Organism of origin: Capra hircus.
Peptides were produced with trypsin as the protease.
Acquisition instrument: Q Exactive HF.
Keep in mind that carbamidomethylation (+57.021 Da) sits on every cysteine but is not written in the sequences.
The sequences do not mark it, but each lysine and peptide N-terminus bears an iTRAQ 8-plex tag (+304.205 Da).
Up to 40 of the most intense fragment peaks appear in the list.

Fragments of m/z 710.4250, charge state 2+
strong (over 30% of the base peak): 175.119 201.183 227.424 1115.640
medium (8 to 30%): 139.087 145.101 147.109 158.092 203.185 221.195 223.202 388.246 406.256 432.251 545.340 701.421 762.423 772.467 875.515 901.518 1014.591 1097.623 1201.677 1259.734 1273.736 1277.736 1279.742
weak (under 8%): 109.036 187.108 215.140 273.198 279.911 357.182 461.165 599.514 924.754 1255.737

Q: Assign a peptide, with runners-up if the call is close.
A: TLENLLASVR
Reliability: almost certain
Other contenders: none found

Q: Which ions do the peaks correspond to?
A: [(175.12, "y1"), (1014.59, "y9"), (772.47, "y7"), (762.42, "b4"), (875.52, "b5"), (901.52, "y8"), (406.26, "b1"), (701.42, "precursor-H2O²⁺"), (158.09, "y1-NH3"), (432.25, "y4"), (545.34, "y5")]